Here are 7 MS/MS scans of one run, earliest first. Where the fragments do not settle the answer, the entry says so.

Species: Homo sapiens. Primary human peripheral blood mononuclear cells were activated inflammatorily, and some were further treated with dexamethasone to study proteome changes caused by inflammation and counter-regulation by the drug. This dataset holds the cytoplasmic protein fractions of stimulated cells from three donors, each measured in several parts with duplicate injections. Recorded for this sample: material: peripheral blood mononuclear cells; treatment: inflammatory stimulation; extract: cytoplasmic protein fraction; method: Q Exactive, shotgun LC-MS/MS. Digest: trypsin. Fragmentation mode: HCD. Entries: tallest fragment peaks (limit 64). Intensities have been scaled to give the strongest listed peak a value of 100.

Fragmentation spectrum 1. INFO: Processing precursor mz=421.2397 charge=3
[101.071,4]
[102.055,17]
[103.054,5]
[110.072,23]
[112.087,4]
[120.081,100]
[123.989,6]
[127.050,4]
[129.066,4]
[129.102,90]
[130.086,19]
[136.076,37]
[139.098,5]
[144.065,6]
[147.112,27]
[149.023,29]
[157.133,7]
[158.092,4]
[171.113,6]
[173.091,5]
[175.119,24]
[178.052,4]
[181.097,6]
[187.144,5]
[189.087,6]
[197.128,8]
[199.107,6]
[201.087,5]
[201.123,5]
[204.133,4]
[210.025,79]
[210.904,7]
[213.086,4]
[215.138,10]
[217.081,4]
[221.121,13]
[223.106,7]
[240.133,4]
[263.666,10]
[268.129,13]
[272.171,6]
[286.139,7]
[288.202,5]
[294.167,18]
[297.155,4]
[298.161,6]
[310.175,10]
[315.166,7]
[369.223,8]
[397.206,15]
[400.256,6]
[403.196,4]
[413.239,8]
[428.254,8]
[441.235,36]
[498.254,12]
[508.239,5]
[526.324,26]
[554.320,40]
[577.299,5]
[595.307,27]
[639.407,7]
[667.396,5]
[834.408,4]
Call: RHFLIPTSYK
Assignment confidence: secure
Runners-up: none
Modifications: none; Chemical formula: C60H92N16O14; Mass error: -0.5 ppm
Fragment ions:
[101.071,4] ?
[102.055,17] ?
[103.054,5] ?
[110.072,23] H immonium
[112.087,4] R-NH3 immonium
[120.081,100] F immonium
[123.989,6] ?
[127.050,4] ?
[129.066,4] ?
[129.102,90] y1-H2O
[130.086,19] y1-NH3
[136.076,37] Y immonium
[139.098,5] ?
[144.065,6] ?
[147.112,27] y1
[149.023,29] ?
[157.133,7] ?
[158.092,4] ?
[171.113,6] ?
[173.091,5] ?
[175.119,24] ?
[178.052,4] ?
[181.097,6] ?
[187.144,5] ?
[189.087,6] int. TS
[197.128,8] ?
[199.107,6] y3++
[201.087,5] ?
[201.123,5] ?
[204.133,4] ?
[210.025,79] ?
[210.904,7] ?
[213.086,4] ?
[215.138,10] ?
[217.081,4] ?
[221.121,13] b3++
[223.106,7] ?
[240.133,4] ?
[263.666,10] ?
[268.129,13] int. PTS-H2O
[272.171,6] ?
[286.139,7] int. PTS
[288.202,5] ?
[294.167,18] b2
[297.155,4] ?
[298.161,6] ?
[310.175,10] y2
[315.166,7] ?
[369.223,8] ?
[397.206,15] y3
[400.256,6] ?
[403.196,4] ?
[413.239,8] a3
[428.254,8] ?
[441.235,36] b3
[498.254,12] y4
[508.239,5] ?
[526.324,26] a4
[554.320,40] b4
[577.299,5] y5-H2O
[595.307,27] y5
[639.407,7] a5
[667.396,5] b5
[834.408,4] ?

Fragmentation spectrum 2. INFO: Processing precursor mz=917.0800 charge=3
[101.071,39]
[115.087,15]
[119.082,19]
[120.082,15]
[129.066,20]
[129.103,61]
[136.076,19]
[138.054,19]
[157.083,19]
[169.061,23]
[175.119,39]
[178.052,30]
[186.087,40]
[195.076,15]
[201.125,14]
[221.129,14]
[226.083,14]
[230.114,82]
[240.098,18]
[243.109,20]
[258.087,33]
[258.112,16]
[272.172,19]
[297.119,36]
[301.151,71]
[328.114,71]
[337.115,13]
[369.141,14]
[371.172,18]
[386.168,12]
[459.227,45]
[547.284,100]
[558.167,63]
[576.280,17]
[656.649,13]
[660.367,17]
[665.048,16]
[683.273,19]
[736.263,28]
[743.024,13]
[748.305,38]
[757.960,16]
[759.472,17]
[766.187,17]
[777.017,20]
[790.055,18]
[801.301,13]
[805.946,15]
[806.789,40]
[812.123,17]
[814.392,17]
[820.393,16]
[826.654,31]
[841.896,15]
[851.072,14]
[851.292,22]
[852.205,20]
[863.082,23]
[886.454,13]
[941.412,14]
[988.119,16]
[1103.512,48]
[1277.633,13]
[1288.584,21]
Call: TQAFQEQEQGQGQGQGEPC(+57.02)ISSTPR as its M+1 isotope
Assignment confidence: favoured
Runners-up: none
Fragment ions:
[101.071,39] Q immonium
[115.087,15] ?
[119.082,19] ?
[120.082,15] F immonium
[129.066,20] ?
[129.103,61] ?
[136.076,19] ?
[138.054,19] ?
[157.083,19] ?
[169.061,23] ?
[175.119,39] y1
[178.052,30] ?
[186.087,40] ?
[195.076,15] ?
[201.125,14] ?
[221.129,14] ?
[226.083,14] ?
[230.114,82] b2
[240.098,18] ?
[243.109,20] int. GQG
[258.087,33] ?
[258.112,16] ?
[272.172,19] y2
[297.119,36] ?
[301.151,71] b3
[328.114,71] ?
[337.115,13] ?
[369.141,14] ?
[371.172,18] int. PC(+57.02)I
[386.168,12] int. QEQ
[459.227,45] y8++
[547.284,100] y5
[558.167,63] ?
[576.280,17] b5
[656.649,13] ?
[660.367,17] y6
[665.048,16] ?
[683.273,19] ?
[736.263,28] ?
[743.024,13] ?
[748.305,38] ?
[757.960,16] ?
[759.472,17] ?
[766.187,17] ?
[777.017,20] ?
[790.055,18] ?
[801.301,13] ?
[805.946,15] ?
[806.789,40] ?
[812.123,17] ?
[814.392,17] ?
[820.393,16] y7
[826.654,31] ?
[841.896,15] ?
[851.072,14] ?
[851.292,22] ?
[852.205,20] ?
[863.082,23] ?
[886.454,13] ?
[941.412,14] ?
[988.119,16] ?
[1103.512,48] y10
[1277.633,13] ?
[1288.584,21] y12

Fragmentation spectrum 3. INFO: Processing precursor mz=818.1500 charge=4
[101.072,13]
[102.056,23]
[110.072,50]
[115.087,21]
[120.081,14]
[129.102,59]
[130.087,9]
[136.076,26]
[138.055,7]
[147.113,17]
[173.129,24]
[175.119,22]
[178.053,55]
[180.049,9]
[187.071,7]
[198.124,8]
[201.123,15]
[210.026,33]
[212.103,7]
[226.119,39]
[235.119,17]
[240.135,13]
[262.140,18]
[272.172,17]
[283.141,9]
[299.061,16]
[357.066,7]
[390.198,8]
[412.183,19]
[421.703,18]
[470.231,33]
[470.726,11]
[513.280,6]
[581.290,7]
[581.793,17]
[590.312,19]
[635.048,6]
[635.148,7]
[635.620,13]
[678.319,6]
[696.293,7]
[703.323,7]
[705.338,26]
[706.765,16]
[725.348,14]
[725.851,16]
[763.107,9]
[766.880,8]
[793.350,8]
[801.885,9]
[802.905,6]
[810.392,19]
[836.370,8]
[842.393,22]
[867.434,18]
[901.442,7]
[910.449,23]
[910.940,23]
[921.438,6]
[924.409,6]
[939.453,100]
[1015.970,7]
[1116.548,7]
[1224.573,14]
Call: LSPN(+0.98)HKVLHYGDLEESPQGEVPHDSLQDK
Assignment confidence: probable
Runners-up: none
Modifications: deamidation on N4; Chemical formula: C142H217N39O50; Mass error: +2.2 ppm
Fragment ions:
[101.072,13] Q immonium
[102.056,23] E immonium
[110.072,50] H immonium
[115.087,21] ?
[120.081,14] ?
[129.102,59] y1-H2O
[130.087,9] y1-NH3
[136.076,26] Y immonium
[138.055,7] ?
[147.113,17] y1
[173.129,24] a2
[175.119,22] ?
[178.053,55] ?
[180.049,9] ?
[187.071,7] int. GE
[198.124,8] int. PQ-CO
[201.123,15] b2
[210.026,33] ?
[212.103,7] ?
[226.119,39] int. PQ
[235.119,17] int. PH
[240.135,13] ?
[262.140,18] y2
[272.172,17] ?
[283.141,9] int. PQG
[299.061,16] ?
[357.066,7] ?
[390.198,8] y3
[412.183,19] int. PQGE
[421.703,18] y7++
[470.231,33] y8++
[470.726,11] ?
[513.280,6] int. VLHY
[581.290,7] ?
[581.793,17] ?
[590.312,19] y5
[635.048,6] ?
[635.148,7] ?
[635.620,13] ?
[678.319,6] int. PHDSLQ
[696.293,7] ?
[703.323,7] ?
[705.338,26] y6
[706.765,16] ?
[725.348,14] y13++
[725.851,16] y13++ isotope
[763.107,9] ?
[766.880,8] ?
[793.350,8] ?
[801.885,9] ?
[802.905,6] b14++
[810.392,19] ?
[836.370,8] ?
[842.393,22] y7
[867.434,18] b15++
[901.442,7] ?
[910.449,23] ?
[910.940,23] b16++
[921.438,6] y8-H2O
[924.409,6] ?
[939.453,100] y8
[1015.970,7] ?
[1116.548,7] b20++
[1224.573,14] y11

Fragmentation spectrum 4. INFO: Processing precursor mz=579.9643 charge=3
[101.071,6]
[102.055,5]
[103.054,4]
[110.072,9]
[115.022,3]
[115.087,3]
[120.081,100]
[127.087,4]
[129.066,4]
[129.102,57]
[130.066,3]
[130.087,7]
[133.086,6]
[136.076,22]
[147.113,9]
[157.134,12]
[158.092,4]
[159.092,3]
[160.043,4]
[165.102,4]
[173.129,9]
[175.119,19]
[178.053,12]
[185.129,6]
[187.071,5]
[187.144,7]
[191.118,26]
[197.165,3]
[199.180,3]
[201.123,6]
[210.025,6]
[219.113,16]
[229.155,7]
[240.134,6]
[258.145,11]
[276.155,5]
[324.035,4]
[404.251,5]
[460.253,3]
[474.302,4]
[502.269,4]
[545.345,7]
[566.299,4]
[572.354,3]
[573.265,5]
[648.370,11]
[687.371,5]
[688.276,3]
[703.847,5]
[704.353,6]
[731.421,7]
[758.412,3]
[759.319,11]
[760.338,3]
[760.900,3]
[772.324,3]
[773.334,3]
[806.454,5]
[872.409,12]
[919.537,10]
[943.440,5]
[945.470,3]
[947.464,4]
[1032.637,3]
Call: FAIADATREDPFKEK
Assignment confidence: probable
Runners-up: none
Modifications: none; Chemical formula: C78H120N20O25; Mass error: -1.3 ppm
Fragment ions:
[101.071,6] ?
[102.055,5] E immonium
[103.054,4] ?
[110.072,9] ?
[115.022,3] ?
[115.087,3] ?
[120.081,100] F immonium
[127.087,4] ?
[129.066,4] ?
[129.102,57] y1-H2O
[130.066,3] y2-NH3++
[130.087,7] y1-NH3
[133.086,6] ?
[136.076,22] ?
[147.113,9] y1
[157.134,12] ?
[158.092,4] ?
[159.092,3] ?
[160.043,4] ?
[165.102,4] ?
[173.129,9] ?
[175.119,19] ?
[178.053,12] ?
[185.129,6] ?
[187.071,5] ?
[187.144,7] ?
[191.118,26] a2
[197.165,3] ?
[199.180,3] ?
[201.123,6] ?
[210.025,6] ?
[219.113,16] b2
[229.155,7] ?
[240.134,6] ?
[258.145,11] y2-H2O
[276.155,5] y2
[324.035,4] ?
[404.251,5] y3
[460.253,3] ?
[474.302,4] ?
[502.269,4] int. PFKE
[545.345,7] ?
[566.299,4] ?
[572.354,3] ?
[573.265,5] ?
[648.370,11] y5
[687.371,5] ?
[688.276,3] ?
[703.847,5] y12++
[704.353,6] y12++ isotope
[731.421,7] ?
[758.412,3] ?
[759.319,11] ?
[760.338,3] ?
[760.900,3] ?
[772.324,3] ?
[773.334,3] ?
[806.454,5] ?
[872.409,12] ?
[919.537,10] ?
[943.440,5] ?
[945.470,3] ?
[947.464,4] ?
[1032.637,3] ?

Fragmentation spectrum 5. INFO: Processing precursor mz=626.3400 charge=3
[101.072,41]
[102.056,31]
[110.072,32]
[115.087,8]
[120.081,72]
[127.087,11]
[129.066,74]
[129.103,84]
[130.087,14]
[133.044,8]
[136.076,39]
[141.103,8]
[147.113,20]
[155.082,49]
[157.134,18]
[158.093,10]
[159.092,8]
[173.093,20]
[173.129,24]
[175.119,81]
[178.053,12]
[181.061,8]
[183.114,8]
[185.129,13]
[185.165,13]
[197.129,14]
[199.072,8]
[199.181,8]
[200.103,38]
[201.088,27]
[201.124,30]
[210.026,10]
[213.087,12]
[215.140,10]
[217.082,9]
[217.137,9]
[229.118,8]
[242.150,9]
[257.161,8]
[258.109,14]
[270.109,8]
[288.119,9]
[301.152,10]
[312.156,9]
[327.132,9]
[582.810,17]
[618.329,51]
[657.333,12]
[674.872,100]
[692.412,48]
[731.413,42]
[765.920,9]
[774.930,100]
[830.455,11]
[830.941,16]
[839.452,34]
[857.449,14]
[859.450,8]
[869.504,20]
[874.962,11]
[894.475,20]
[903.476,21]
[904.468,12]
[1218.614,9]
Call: AGAESILANRSDGTFLVR
Assignment confidence: probable
Runners-up: none
Modifications: none; Chemical formula: C80H133N25O27; Mass error: +9.5 ppm
Fragment ions:
[101.072,41] a2
[102.056,31] E immonium
[110.072,32] ?
[115.087,8] ?
[120.081,72] F immonium
[127.087,11] ?
[129.066,74] b2
[129.103,84] ?
[130.087,14] ?
[133.044,8] ?
[136.076,39] ?
[141.103,8] ?
[147.113,20] ?
[155.082,49] ?
[157.134,18] int. LA-CO
[158.093,10] y1-NH3
[159.092,8] ?
[173.093,20] int. AE-CO
[173.129,24] int. SI-CO
[175.119,81] y1
[178.053,12] ?
[181.061,8] ?
[183.114,8] int. SI-H2O
[185.129,13] int. LA
[185.165,13] ?
[197.129,14] ?
[199.072,8] int. ES-H2O
[199.181,8] ?
[200.103,38] b3
[201.088,27] int. AE
[201.124,30] int. SI
[210.026,10] ?
[213.087,12] ?
[215.140,10] ?
[217.082,9] int. ES
[217.137,9] ?
[229.118,8] ?
[242.150,9] ?
[257.161,8] y2-NH3
[258.109,14] int. GAE
[270.109,8] int. AES-H2O
[288.119,9] int. AES
[301.152,10] ?
[312.156,9] ?
[327.132,9] ?
[582.810,17] y10++
[618.329,51] y11++
[657.333,12] ?
[674.872,100] y12++
[692.412,48] y6
[731.413,42] y13++
[765.920,9] y14-H2O++
[774.930,100] y14++
[830.455,11] ?
[830.941,16] y15-NH3++
[839.452,34] y15++
[857.449,14] ?
[859.450,8] ?
[869.504,20] ?
[874.962,11] y16++
[894.475,20] y8
[903.476,21] y17++
[904.468,12] ?
[1218.614,9] y11-NH3

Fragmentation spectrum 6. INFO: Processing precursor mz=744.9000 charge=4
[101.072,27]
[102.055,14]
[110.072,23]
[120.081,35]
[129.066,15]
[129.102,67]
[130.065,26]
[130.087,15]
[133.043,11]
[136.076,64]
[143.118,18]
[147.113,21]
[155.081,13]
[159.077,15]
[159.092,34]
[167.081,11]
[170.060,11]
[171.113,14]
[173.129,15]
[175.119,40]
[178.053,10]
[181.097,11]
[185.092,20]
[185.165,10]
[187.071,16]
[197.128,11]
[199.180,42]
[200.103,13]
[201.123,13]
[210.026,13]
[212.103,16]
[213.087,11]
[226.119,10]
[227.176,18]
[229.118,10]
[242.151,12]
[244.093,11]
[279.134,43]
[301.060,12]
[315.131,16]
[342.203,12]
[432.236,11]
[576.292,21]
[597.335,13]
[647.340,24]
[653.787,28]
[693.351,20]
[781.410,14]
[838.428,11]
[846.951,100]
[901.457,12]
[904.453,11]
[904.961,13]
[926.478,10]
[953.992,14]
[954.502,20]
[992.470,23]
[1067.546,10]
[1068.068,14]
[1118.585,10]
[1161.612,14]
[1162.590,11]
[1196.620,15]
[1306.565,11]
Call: LLDAQLSTGGIVDPSKSHRVPLDVAC(+57.02)AR as its M+1 isotope
Assignment confidence: probable
Runners-up: none
Modifications: carbamidomethylation on C26; Chemical formula: C127H215N39O41S
Fragment ions:
[101.072,27] Q immonium
[102.055,14] ?
[110.072,23] H immonium
[120.081,35] ?
[129.066,15] ?
[129.102,67] ?
[130.065,26] ?
[130.087,15] ?
[133.043,11] C(cam) immonium
[136.076,64] ?
[143.118,18] ?
[147.113,21] ?
[155.081,13] ?
[159.077,15] ?
[159.092,34] ?
[167.081,11] ?
[170.060,11] ?
[171.113,14] ?
[173.129,15] ?
[175.119,40] y1
[178.053,10] ?
[181.097,11] ?
[185.092,20] ?
[185.165,10] ?
[187.071,16] ?
[197.128,11] ?
[199.180,42] a2
[200.103,13] ?
[201.123,13] ?
[210.026,13] ?
[212.103,16] ?
[213.087,11] ?
[226.119,10] ?
[227.176,18] b2
[229.118,10] ?
[242.151,12] ?
[244.093,11] ?
[279.134,43] ?
[301.060,12] ?
[315.131,16] int. DAQ
[342.203,12] b3
[432.236,11] ?
[576.292,21] y5
[597.335,13] ?
[647.340,24] y11++
[653.787,28] ?
[693.351,20] ?
[781.410,14] ?
[838.428,11] y15-NH3++
[846.951,100] y15++
[901.457,12] y8
[904.453,11] y16++
[904.961,13] y16++ isotope
[926.478,10] ?
[953.992,14] y17++
[954.502,20] y17++ isotope
[992.470,23] ?
[1067.546,10] y20++
[1068.068,14] ?
[1118.585,10] ?
[1161.612,14] y22++
[1162.590,11] ?
[1196.620,15] ?
[1306.565,11] ?

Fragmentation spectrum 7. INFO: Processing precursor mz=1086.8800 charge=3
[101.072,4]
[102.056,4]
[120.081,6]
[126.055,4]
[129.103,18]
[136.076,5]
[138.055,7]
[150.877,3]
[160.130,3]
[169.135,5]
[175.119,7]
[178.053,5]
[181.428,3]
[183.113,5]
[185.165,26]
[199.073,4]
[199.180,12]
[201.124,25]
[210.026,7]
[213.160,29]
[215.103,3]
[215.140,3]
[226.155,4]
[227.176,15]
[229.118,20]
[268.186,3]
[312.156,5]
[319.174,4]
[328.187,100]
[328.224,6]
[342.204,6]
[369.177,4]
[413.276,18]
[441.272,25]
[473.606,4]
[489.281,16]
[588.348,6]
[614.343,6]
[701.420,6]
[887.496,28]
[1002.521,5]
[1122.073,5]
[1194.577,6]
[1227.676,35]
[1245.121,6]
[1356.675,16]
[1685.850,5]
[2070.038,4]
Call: IVDIIDTTGSGDVN(+0.98)TATEVEPKDGEIVGLSGR
Assignment confidence: probable
Runners-up: none
Modifications: deamidation on N14; Chemical formula: C137H228N36O55; Mass error: +0.9 ppm
Fragment ions:
[101.072,4] ?
[102.056,4] E immonium
[120.081,6] ?
[126.055,4] ?
[129.103,18] ?
[136.076,5] ?
[138.055,7] ?
[150.877,3] ?
[160.130,3] ?
[169.135,5] ?
[175.119,7] y1
[178.053,5] ?
[181.428,3] ?
[183.113,5] int. LS-H2O
[185.165,26] a2
[199.073,4] ?
[199.180,12] int. II-CO
[201.124,25] int. LS
[210.026,7] ?
[213.160,29] b2
[215.103,3] int. VD
[215.140,3] ?
[226.155,4] int. PK
[227.176,15] int. II
[229.118,20] int. DI
[268.186,3] ?
[312.156,5] ?
[319.174,4] y3
[328.187,100] b3
[328.224,6] ?
[342.204,6] int. DII
[369.177,4] ?
[413.276,18] a4
[441.272,25] b4
[473.606,4] ?
[489.281,16] y5
[588.348,6] y6
[614.343,6] y12++
[701.420,6] y7
[887.496,28] y9
[1002.521,5] y10
[1122.073,5] ?
[1194.577,6] y24++
[1227.676,35] y12
[1245.121,6] y25++
[1356.675,16] ?
[1685.850,5] y16
[2070.038,4] ?